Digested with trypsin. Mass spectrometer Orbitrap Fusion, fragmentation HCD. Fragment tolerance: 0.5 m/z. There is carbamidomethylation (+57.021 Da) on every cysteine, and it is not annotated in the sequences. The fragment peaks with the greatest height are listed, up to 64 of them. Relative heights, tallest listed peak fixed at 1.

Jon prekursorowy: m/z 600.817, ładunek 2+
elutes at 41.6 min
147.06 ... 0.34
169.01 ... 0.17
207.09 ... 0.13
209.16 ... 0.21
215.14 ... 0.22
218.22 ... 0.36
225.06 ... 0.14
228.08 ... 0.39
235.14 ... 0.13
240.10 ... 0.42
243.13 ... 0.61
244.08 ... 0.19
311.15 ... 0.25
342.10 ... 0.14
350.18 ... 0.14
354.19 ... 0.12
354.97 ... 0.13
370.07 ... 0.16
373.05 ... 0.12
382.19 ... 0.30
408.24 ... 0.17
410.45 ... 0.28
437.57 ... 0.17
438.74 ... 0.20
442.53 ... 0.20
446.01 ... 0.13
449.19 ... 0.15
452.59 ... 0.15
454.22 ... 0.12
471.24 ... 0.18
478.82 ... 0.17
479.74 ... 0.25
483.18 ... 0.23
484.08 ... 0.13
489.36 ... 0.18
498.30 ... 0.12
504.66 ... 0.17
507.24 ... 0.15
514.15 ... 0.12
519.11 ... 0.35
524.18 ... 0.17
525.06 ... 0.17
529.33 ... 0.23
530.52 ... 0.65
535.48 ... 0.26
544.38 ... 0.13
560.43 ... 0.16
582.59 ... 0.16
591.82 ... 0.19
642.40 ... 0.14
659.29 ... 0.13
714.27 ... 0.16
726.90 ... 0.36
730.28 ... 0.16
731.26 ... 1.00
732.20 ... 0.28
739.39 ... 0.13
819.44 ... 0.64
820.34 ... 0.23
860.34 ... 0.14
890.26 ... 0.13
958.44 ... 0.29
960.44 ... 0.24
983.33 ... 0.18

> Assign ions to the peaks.
y1 +K	147.06
y2 +A	218.22
y4 +WD	519.11
y6 +PD	731.26
y8 +VK	958.44
y8^2+	479.74
y9^2+ +E	544.38
b2 +LE	243.13
b3 +V	342.10
y6-NH3	714.27
b2-H2O	225.06
a2	215.14
parent-H2O^2+	591.82
y6 iso1	732.20

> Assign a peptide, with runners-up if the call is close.
LEVKPDWDAK
How sure: near certain
Not ruled out: none close

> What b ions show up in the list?
b2 and b3.

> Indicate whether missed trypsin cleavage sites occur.
Missed cleavages: none.

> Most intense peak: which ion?
The ion at m/z 731.26 is y6, corresponding to the last 6 residues (PDWDAK), charge 1+.